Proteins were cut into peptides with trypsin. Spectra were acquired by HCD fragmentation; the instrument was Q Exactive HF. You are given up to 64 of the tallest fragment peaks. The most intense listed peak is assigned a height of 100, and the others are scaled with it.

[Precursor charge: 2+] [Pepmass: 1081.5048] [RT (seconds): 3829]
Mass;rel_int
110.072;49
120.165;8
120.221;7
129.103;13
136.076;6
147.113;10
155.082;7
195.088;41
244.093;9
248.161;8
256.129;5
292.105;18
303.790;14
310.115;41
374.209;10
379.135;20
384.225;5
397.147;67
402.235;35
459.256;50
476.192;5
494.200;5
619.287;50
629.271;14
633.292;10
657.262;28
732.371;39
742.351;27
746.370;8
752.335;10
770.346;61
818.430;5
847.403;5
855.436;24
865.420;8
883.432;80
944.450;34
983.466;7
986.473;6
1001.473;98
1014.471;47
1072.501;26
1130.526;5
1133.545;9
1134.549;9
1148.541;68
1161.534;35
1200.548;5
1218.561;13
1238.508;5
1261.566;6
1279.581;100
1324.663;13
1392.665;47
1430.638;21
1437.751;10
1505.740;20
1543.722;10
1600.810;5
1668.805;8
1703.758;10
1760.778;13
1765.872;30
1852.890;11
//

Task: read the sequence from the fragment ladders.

Precursor neutral mass is 2160.995 Da (m/z 1081.5048, charge state 2+).

y ions: C-terminus first, starting mass water plus a proton (19.018):
y1 147.113: +128.095 = K
y2 248.161: +101.048 = T
y4 402.235: +154.074 = maybe G + P; order not shown
y5 459.256: +57.021 = G
y6 619.287: +160.031 = C(+57.02)
y7 732.371: +113.084 = L/I
y8 847.403: +115.032 = D
y9 944.450: +97.047 = P
y10 1001.473: +57.023 = G
y11 1148.541: +147.068 = F
y12 1279.581: +131.040 = M
y13 1392.665: +113.084 = L/I
y14 1505.740: +113.075 = L/I
y15 1668.805: +163.065 = Y
y16 1765.872: +97.067 = P
y17 1852.890: +87.018 = S
MH+ - last y ion: 309.11 = unidentified residues

b series from the N-terminal end, starting value H+ (1.007):
b2 195.088: +194.081 = maybe G + H; order not shown
b3 310.115: +115.027 = D
b4 397.147: +87.032 = S
b5 494.200: +97.053 = P
b6 657.262: +163.062 = Y
b7 770.346: +113.084 = L/I
b8 883.432: +113.086 = L/I
b9 1014.471: +131.039 = M
b10 1161.534: +147.063 = F
b11 1218.561: +57.027 = G
b13 1430.638: +212.077 = maybe D + P; order not shown
b14 1543.722: +113.084 = L/I
b15 1703.758: +160.036 = C(+57.02)
b16 1760.778: +57.020 = G

Together the steps give {194.081}DSPYLLMFGPDLC(+57.02)G{154.074}TK, with each open stretch written as its mass. L = Leu or Ile.

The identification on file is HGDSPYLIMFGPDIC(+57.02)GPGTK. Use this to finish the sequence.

194.081 Da is HG, whose residues add up to 194.080.
154.074 Da is PG, whose residues add up to 154.074.
Total: 2160.997 Da calculated, 2160.995 Da from the precursor.

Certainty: 99%
Identified fragments: 147.113 = y1, 248.161 = y2, 402.235 = y4, 459.256 = y5, 619.287 = y6, 732.371 = y7, 847.403 = y8, 944.450 = y9, 1001.473 = y10, 1148.541 = y11, 1279.581 = y12, 1392.665 = y13, 1505.740 = y14, 1668.805 = y15, 1765.872 = y16, 1852.890 = y17, 195.088 = b2, 310.115 = b3, 397.147 = b4, 494.200 = b5, 657.262 = b6, 770.346 = b7, 883.432 = b8, 1014.471 = b9, 1161.534 = b10, 1218.561 = b11, 1430.638 = b13, 1543.722 = b14, 1703.758 = b15, 1760.778 = b16, 129.103 = y1-H2O, 384.225 = y4-H2O, 983.466 = y10-H2O, 1130.526 = y11-H2O, 1261.566 = y12-H2O, 292.105 = b3-H2O, 379.135 = b4-H2O, 476.192 = b5-H2O, 752.335 = b7-H2O, 865.420 = b8-H2O, 1200.548 = b11-H2O, 629.271 = a6, 742.351 = a7, 855.436 = a8, 986.473 = a9, 1133.545 = a10, 1072.501 = precursor-H2O(2+), 155.082 = int. GP, 256.129 = int. PGT, 374.209 = int. PYL, 110.072 = H immonium, 136.076 = Y immonium, 1134.549 = a10 iso1